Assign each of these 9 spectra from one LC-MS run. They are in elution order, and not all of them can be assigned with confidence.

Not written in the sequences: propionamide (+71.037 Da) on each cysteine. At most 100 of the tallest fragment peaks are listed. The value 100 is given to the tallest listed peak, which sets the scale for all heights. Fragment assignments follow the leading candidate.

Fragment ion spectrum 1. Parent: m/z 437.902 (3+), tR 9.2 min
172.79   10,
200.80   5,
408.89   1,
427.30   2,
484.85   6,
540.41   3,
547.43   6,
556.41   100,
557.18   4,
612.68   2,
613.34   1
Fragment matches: 427.30 y7++, 484.85 y8++, 556.41 y9++, 172.79 b3++, 547.43 y9-H2O++
Match: SLE[Methyl]DLQLTHNK
Reliability: less likely, 35%
Also possible: none in contention
Precursor neutral mass: 1310.684 Da

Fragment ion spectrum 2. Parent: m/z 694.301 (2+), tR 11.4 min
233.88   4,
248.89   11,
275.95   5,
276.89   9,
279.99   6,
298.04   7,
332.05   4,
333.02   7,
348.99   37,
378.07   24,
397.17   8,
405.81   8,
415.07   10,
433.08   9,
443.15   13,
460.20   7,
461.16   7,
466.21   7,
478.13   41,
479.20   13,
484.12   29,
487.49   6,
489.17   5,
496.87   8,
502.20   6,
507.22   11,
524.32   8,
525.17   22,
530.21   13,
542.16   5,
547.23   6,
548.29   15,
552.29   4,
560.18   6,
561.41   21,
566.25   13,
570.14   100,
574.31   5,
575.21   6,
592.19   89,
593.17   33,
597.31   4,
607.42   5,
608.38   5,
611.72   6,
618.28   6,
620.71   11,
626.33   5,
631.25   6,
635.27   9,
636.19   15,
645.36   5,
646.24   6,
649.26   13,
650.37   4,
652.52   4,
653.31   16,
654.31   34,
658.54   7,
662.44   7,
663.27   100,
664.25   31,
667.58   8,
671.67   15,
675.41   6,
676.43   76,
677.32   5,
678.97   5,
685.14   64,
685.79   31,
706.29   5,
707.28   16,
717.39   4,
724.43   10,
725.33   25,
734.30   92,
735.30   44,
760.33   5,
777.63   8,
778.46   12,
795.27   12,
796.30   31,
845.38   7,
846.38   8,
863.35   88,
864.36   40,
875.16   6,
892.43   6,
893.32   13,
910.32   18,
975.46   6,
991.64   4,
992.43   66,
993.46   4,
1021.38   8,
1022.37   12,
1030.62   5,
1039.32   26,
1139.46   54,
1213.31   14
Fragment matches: 348.99 y2, 478.13 y3, 592.19 y4, 663.27 y5, 734.30 y6, 863.35 y7, 992.43 y8, 1139.46 y9, 570.14 y9++, 620.71 y10++, 525.17 b4, 654.31 b5, 725.33 b6, 796.30 b7, 910.32 b8, 1039.32 b9, 1213.31 b10, 460.20 y3-H2O, 575.21 y4-NH3, 646.24 y5-NH3, 845.38 y7-H2O, 846.38 y7-NH3, 378.07 b3-H2O, 507.22 b4-H2O, 636.19 b5-H2O, 707.28 b6-H2O, 892.43 b8-H2O, 893.32 b8-NH3, 1021.38 b9-H2O, 1022.37 b9-NH3, 685.14 p-H2O++, 479.20 y3 isotope, 593.17 y4 isotope, 664.25 y5 isotope, 735.30 y6 isotope, 864.36 y7 isotope, 993.46 y8 isotope
Match: FTFQ[Deamidated]EAANECR
Reliability: more likely than not, 80%
Also possible: FTFQEAAN[Deamidated]ECR (less likely, 15%)
The fragments leave the site open.
Precursor neutral mass: 1386.587 Da

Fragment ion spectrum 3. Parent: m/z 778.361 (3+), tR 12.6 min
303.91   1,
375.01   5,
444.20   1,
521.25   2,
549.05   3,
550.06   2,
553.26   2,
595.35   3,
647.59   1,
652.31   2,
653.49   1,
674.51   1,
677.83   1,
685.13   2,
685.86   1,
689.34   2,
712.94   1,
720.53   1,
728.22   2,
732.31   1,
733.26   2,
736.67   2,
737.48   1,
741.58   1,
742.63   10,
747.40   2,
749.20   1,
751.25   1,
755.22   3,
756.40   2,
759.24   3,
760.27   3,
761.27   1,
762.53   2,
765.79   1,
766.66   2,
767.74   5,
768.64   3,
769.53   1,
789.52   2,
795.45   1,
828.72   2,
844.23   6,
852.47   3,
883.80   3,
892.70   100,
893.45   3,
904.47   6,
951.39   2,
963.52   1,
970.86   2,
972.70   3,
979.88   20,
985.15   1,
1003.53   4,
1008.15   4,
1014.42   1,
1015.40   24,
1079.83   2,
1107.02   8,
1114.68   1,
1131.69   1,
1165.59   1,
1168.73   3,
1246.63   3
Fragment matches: 844.23 y17++, 979.88 y19++, 1015.40 y20++, 375.01 b3, 892.70 b17++ or y18++
Match: CEACPPGYSGPTHQ[Deamidated]GVGLAFAK
Reliability: more likely than not, 80%
Also possible: none in contention
Precursor neutral mass: 2332.061 Da

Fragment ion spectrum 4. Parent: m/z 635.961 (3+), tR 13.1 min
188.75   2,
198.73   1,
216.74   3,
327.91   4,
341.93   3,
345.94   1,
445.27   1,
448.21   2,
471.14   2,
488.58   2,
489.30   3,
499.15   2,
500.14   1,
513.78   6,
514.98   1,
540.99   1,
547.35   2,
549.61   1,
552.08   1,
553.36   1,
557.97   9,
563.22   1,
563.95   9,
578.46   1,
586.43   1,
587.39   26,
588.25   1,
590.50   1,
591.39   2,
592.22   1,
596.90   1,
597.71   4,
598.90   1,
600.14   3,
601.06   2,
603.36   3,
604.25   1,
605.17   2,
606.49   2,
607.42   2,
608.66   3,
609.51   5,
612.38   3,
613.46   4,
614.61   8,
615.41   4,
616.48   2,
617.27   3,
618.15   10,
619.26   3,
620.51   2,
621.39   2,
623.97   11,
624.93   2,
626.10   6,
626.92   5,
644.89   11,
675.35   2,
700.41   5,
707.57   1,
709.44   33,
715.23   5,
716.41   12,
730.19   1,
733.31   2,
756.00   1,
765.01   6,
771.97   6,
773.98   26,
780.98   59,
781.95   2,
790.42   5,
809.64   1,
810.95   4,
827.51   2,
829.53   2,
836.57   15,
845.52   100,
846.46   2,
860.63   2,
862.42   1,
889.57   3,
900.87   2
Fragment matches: 448.21 y4, 547.35 y5, 790.42 y7, 889.57 y8, 513.78 y9++, 587.39 y10++, 644.89 y11++, 709.44 y12++, 780.98 y13++, 845.52 y14++, 563.95 y14+++, 489.30 b4, 618.15 b5, 836.57 y14-H2O++, 471.14 b4-H2O, 600.14 b5-H2O, 715.23 b6-H2O, 619.26 b5 isotope
Match: DTEE[Methyl]EDFHVDQVTTVK
Reliability: about even, 60%
Also possible: DTE[Methyl]EEDFHVDQVTTVK (less likely, 20%); DTEEE[Methyl]DFHVDQVTTVK (less likely, 10%)
The fragments leave the site open.
Precursor neutral mass: 1904.861 Da

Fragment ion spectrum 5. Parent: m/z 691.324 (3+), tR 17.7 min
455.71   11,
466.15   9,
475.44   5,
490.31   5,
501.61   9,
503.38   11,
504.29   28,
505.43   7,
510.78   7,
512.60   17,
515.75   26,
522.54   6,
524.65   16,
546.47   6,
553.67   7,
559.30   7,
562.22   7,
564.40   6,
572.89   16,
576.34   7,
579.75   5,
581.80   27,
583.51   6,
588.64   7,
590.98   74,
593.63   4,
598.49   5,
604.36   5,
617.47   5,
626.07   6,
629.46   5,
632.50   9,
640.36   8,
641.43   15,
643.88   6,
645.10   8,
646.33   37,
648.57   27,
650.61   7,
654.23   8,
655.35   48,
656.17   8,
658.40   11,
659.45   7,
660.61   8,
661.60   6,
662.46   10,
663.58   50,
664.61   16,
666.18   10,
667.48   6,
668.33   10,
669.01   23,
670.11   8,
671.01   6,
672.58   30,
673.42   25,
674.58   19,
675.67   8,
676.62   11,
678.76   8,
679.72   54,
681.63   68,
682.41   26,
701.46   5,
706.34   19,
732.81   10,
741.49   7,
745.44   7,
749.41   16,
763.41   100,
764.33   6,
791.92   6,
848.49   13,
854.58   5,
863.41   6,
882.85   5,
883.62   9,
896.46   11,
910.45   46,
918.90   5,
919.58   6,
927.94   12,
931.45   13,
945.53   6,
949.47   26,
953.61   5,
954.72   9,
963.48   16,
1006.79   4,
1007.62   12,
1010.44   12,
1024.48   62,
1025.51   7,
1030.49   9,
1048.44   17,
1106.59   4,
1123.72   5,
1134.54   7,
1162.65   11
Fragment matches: 490.31 y4, 706.34 y6, 763.41 y7, 910.45 y8, 455.71 y8++, 1024.48 y9, 701.46 b6, 848.49 b7, 949.47 b8, 1048.44 b9, 1162.65 b10, 581.80 b10++, 655.35 b11++, 741.49 b13++, 791.92 b14++, 863.41 b15++, 927.94 b16++, 963.48 b17++, 931.45 b8-H2O, 1030.49 b9-H2O, 515.75 b9-H2O++, 646.33 b11-H2O++, 764.33 y7 isotope, 1025.51 y9 isotope
Match: LYHSEAFTVNFGDTE[Methyl]EAK
Reliability: more likely than not, 70%
Also possible: LYHSEAFTVNFGDTEE[Methyl]AK (less likely, 20%)
The fragments leave the site open.
Precursor neutral mass: 2070.950 Da

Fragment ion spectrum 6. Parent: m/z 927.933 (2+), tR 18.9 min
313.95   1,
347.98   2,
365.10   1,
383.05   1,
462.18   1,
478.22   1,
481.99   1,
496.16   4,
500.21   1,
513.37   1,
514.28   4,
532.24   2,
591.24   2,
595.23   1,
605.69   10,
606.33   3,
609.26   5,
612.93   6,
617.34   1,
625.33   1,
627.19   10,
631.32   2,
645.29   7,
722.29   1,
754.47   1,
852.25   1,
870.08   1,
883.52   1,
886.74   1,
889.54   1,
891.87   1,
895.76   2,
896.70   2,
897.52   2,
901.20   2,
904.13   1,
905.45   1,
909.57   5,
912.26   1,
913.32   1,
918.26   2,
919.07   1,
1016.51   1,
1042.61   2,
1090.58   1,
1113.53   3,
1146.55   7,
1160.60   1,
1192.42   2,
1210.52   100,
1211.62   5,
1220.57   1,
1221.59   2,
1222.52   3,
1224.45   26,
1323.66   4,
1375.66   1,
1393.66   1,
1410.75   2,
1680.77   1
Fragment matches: 901.20 y6, 1113.53 y8, 1210.52 y9, 605.69 y9++, 1323.66 y10, 645.29 b6, 514.28 b5-H2O, 627.19 b6-H2O, 1211.62 y9 isotope
Match: ISE[Methyl]TSLPPDM[Oxidation]YECLR
Reliability: highly likely, 85%
Also possible: none in contention
Modified residues: methylation on E3 and oxidation on M10 | Molecular formula: C79H127N19O28S2 | Calculated monoisotopic mass: 1853.8539 Da | Precursor neutral mass: 1853.851 Da

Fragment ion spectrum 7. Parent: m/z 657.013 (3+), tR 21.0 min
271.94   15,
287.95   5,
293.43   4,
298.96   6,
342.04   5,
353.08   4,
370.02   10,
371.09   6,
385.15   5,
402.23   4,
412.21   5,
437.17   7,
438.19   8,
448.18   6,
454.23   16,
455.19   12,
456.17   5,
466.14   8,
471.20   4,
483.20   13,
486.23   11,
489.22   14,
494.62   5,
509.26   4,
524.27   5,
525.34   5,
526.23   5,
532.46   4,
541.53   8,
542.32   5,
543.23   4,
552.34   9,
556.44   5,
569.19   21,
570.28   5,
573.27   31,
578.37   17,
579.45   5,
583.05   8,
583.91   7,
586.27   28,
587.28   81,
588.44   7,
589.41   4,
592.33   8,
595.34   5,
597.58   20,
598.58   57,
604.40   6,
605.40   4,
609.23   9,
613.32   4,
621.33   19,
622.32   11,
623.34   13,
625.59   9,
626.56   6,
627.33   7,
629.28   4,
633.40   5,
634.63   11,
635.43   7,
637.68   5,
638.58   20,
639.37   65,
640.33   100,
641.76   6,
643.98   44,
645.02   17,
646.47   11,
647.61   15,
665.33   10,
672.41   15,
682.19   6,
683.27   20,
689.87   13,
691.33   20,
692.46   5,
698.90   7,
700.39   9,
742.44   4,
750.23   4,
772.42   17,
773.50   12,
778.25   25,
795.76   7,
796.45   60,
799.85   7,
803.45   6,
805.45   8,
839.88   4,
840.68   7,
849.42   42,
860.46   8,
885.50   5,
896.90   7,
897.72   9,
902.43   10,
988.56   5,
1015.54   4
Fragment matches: 486.23 y4, 573.27 y5, 672.41 y6, 860.46 y8, 988.56 y9, 587.28 y11++, 643.98 y12++, 700.39 y13++, 805.45 y15++, 683.27 b6, 796.45 b7, 598.58 b11++, 665.33 b6-H2O, 640.33 b12-H2O++, 689.87 b13-H2O++, 849.42 b16++ or y16++
Match: E[Methyl]ESPLLIGQQSTVSDVPR
Reliability: about even, 40%
Also possible: EE[Methyl]SPLLIGQQSTVSDVPR (about even, 40%)
The fragments leave the site open.
Precursor neutral mass: 1968.017 Da

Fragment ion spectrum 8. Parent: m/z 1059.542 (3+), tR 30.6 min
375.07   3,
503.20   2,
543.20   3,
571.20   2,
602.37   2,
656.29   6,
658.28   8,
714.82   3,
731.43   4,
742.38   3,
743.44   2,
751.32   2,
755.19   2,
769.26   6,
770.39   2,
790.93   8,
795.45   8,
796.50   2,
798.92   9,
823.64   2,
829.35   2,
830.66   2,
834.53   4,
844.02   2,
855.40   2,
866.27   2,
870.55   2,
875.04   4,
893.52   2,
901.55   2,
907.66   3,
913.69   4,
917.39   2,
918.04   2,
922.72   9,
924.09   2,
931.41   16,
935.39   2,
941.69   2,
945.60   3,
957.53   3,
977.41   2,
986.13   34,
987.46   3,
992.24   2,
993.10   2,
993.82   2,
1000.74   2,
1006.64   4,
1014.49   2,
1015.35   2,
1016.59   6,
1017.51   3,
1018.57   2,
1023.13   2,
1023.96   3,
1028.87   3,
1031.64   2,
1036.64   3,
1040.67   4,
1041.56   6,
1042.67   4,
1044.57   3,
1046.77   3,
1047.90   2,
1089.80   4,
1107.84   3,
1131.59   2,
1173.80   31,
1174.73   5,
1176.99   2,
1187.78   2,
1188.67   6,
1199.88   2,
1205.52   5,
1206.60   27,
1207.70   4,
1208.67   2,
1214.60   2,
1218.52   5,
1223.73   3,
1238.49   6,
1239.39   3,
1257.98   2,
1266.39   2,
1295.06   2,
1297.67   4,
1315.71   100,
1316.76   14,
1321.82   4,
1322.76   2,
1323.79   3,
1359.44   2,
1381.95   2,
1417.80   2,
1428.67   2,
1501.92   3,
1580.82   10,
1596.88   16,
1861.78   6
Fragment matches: 602.37 y5, 731.43 y6, 945.60 y8, 1016.59 y9, 1131.59 y10, 1315.71 y12, 1596.88 y15, 798.92 y15++, 986.13 y18++, 1321.82 y24++, 1006.64 b9, 1206.60 b11, 1417.80 b13, 1580.82 b14, 790.93 b14++, 875.04 b16++, 931.41 b17++, 1223.73 b23++, 1501.92 b28++, 1297.67 y12-H2O, 1188.67 b11-H2O, 922.72 b17-H2O++, 751.32 a7, 1017.51 y9 isotope, 1207.70 b11 isotope, 1316.76 y12 isotope
Match: VNSAYQ[Deamidated]DKVSLPNYPAIPSDATLEVQSLR
Reliability: more likely than not, 70%
Also possible: VN[Deamidated]SAYQDKVSLPNYPAIPSDATLEVQSLR (less likely, 15%); VNSAYQDKVSLPN[Deamidated]YPAIPSDATLEVQSLR (less likely, 5%)
The fragments leave the site open.
Precursor neutral mass: 3175.604 Da

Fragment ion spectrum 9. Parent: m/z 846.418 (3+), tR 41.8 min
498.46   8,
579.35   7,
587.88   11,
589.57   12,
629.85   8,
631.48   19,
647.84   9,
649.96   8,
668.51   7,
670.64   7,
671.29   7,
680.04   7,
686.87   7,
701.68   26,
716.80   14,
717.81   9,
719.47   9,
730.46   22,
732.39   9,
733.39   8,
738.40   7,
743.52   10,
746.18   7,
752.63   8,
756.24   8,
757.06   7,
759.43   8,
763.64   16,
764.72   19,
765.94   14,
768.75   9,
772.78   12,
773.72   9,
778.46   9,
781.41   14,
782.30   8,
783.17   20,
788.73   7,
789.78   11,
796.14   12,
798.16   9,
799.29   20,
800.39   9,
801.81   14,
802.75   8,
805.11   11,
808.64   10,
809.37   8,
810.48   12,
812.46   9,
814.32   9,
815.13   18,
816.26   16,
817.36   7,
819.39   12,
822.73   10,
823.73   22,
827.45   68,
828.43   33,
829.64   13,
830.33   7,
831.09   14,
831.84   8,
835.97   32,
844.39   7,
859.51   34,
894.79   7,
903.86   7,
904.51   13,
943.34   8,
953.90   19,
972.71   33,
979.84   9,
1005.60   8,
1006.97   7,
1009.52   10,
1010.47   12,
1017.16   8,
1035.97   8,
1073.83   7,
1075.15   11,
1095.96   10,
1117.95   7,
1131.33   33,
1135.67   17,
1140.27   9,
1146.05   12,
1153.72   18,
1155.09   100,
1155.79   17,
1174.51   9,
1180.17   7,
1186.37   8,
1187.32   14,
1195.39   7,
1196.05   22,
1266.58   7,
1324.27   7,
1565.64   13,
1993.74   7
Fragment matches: 631.48 y5, 730.46 y6, 859.51 y7, 972.71 y8, 1135.67 y9, 649.96 y10++, 1006.97 y16++, 1155.09 y19++, 1565.64 b13, 904.51 b15++, 953.90 b16++, 1075.15 b18++, 1131.33 b19++, 1196.05 b20++, 831.09 b14-H2O++, 1187.32 b20-H2O++
Match: NIPTVNENLEN[Deamidated]YYLEVNQLEK
Reliability: about even, 40%
Also possible: N[Deamidated]IPTVNENLENYYLEVNQLEK (less likely, 20%); NIPTVNEN[Deamidated]LENYYLEVNQLEK (less likely, 15%); NIPTVN[Deamidated]ENLENYYLEVNQLEK (less likely, 10%)
The fragments leave the site open.
Precursor neutral mass: 2536.232 Da

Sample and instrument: Biological source: Homo sapiens. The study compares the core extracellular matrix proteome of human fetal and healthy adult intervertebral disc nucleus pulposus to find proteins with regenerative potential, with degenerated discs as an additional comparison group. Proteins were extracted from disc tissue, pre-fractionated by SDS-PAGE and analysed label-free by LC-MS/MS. Conditions of this sample: material: nucleus pulposus tissue; extract: total protein (RIPA and 2% SDS), SDS-PAGE pre-fractionated. Proteolytic enzyme: trypsin. Setup: LTQ Orbitrap Velos, CID. Low-resolution MS/MS; allow 0.5 m/z on fragment masses.